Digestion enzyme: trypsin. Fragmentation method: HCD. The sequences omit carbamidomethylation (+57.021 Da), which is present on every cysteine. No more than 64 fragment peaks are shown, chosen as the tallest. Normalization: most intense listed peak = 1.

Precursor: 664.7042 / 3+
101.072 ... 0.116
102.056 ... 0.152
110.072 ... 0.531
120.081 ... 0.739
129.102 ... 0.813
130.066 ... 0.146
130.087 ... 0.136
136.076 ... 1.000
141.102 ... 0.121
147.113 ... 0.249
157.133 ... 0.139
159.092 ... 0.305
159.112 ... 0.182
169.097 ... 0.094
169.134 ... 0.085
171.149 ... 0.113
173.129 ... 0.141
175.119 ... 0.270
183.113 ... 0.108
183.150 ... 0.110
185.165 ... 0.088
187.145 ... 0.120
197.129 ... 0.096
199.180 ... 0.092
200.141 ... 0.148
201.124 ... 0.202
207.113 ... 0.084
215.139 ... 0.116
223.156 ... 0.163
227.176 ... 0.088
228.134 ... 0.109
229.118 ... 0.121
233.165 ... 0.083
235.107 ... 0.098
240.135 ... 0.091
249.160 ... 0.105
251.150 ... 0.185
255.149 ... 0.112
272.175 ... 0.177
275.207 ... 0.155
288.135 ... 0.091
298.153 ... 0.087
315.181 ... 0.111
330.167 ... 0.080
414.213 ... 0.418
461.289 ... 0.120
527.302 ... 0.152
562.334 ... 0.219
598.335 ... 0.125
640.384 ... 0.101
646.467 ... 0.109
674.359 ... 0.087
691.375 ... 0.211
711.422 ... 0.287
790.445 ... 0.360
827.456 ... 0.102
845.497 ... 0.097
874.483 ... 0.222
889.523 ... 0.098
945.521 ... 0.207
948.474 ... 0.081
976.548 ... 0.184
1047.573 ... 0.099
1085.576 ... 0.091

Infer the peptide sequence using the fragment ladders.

Precursor at m/z 664.7042 and 3+, hence neutral mass 1991.091 Da.

Stepping through the y ions from the C-terminus, beginning from water plus a proton (19.018):
y1 147.113: +128.095 = K
y2 275.207: +128.094 = K
y3 461.289: +186.082 = W
y4 562.334: +101.045 = T
y5 691.375: +129.041 = E
y6 790.445: +99.070 = V
y7 889.523: +99.078 = V
y8 976.548: +87.025 = S
y9 1047.573: +71.025 = A
Spacing between the final y ion and MH+: 944.53 = unidentified residues

Stepping through the b ions from the N-terminus, beginning from a proton (1.007):
b 414.213: +413.206 = unidentified residues
b 527.302: +113.089 = L/I
b 640.384: +113.082 = L/I
b 711.422: +71.038 = A
b 874.483: +163.061 = Y
b 945.521: +71.038 = A

These steps get as far as (413.206 Da)LLAYAASVVETWKK, leaving the gaps open. Each L may be isoleucine.

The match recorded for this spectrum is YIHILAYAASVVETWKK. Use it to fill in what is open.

413.206: YIH, 413.206 by calculation
The peptide's calculated mass is 1991.088 Da.

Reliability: 99%
Peak assignments:
mz,ion
102.06,imm E
110.07,imm H
129.10,y1-H2O
130.09,y1-NH3
136.08,imm Y
147.11,y1
159.09,imm W
199.18,internal IL-CO
201.12,internal VE-CO
207.11,internal AY-CO
223.16,internal IH-CO
227.18,internal IL
229.12,internal VE
235.11,internal AY
249.16,a2
251.15,internal IH
255.15,b4-H2O++
275.21,y2
288.14,internal TW
315.18,internal WK
330.17,internal VET
414.21,b3
461.29,y3
527.30,b4
562.33,y4
640.38,b5
674.36,y5-NH3
691.38,y5
711.42,b6
790.45,y6
874.48,b7
889.52,y7
945.52,b8
976.55,y8
1047.57,y9
1085.58,b10-H2O